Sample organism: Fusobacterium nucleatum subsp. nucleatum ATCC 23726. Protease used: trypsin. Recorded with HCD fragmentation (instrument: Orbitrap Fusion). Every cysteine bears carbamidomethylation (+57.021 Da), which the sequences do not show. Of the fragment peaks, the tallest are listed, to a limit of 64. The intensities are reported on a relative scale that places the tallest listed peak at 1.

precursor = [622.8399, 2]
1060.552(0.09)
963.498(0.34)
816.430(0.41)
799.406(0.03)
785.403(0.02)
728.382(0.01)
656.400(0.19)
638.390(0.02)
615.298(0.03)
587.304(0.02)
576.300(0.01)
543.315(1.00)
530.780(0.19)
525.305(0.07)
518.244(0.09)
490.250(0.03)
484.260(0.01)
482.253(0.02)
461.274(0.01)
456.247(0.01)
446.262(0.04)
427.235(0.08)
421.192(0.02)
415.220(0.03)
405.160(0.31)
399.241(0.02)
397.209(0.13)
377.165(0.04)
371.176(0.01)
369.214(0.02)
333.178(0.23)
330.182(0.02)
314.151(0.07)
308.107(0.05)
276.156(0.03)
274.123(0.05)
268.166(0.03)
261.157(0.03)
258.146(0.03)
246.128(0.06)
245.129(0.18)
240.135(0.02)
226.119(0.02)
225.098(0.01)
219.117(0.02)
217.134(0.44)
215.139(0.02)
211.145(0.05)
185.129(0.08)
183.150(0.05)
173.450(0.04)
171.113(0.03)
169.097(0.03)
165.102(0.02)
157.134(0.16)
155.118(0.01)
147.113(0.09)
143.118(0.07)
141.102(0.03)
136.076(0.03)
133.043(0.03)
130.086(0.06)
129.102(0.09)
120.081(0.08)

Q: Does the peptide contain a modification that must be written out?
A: No, there is none to report.

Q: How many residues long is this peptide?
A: A total of 11 residues.

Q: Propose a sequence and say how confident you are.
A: IAPFCIPIGEK - 99%

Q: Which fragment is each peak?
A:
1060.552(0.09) [y9]
963.498(0.34) [y8]
816.430(0.41) [y7]
799.406(0.03) [unassigned]
785.403(0.02) [unassigned]
728.382(0.01) [internal PFCIPI]
656.400(0.19) [y6]
638.390(0.02) [y6-H2O]
615.298(0.03) [internal PFCIP]
587.304(0.02) [unassigned]
576.300(0.01) [unassigned]
543.315(1.00) [y5]
530.780(0.19) [y9++]
525.305(0.07) [y5-H2O]
518.244(0.09) [internal PFCI]
490.250(0.03) [unassigned]
484.260(0.01) [internal CIPI]
482.253(0.02) [y8++]
461.274(0.01) [unassigned]
456.247(0.01) [unassigned]
446.262(0.04) [y4]
427.235(0.08) [unassigned]
421.192(0.02) [internal FCI]
415.220(0.03) [unassigned]
405.160(0.31) [internal PFC]
399.241(0.02) [unassigned]
397.209(0.13) [internal PIGE]
377.165(0.04) [unassigned]
371.176(0.01) [internal CIP]
369.214(0.02) [unassigned]
333.178(0.23) [y3]
330.182(0.02) [unassigned]
314.151(0.07) [unassigned]
308.107(0.05) [internal FC]
276.156(0.03) [y2]
274.123(0.05) [internal CI]
268.166(0.03) [internal PIG]
261.157(0.03) [unassigned]
258.146(0.03) [y2-H2O]
246.128(0.06) [internal CI-CO]
245.129(0.18) [internal PF]
240.135(0.02) [unassigned]
226.119(0.02) [unassigned]
225.098(0.01) [unassigned]
219.117(0.02) [unassigned]
217.134(0.44) [internal PF-CO]
215.139(0.02) [unassigned]
211.145(0.05) [internal IP]
185.129(0.08) [b2]
183.150(0.05) [internal IP-CO]
173.450(0.04) [unassigned]
171.113(0.03) [internal IG]
169.097(0.03) [internal AP]
165.102(0.02) [unassigned]
157.134(0.16) [a2]
155.118(0.01) [unassigned]
147.113(0.09) [y1]
143.118(0.07) [internal IG-CO]
141.102(0.03) [internal AP-CO]
136.076(0.03) [unassigned]
133.043(0.03) [immonium C(cam)]
130.086(0.06) [y1-NH3]
129.102(0.09) [y1-H2O]
120.081(0.08) [immonium F]

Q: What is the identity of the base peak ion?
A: The m/z 543.315 peak is y5, meaning the last 5 residues (PIGEK), charge 1+.

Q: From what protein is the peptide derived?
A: Elongation factor G (HMPREF3221_00099, A0A133PEA7), residues 160 to 170; number of other genes with the same peptide: 1.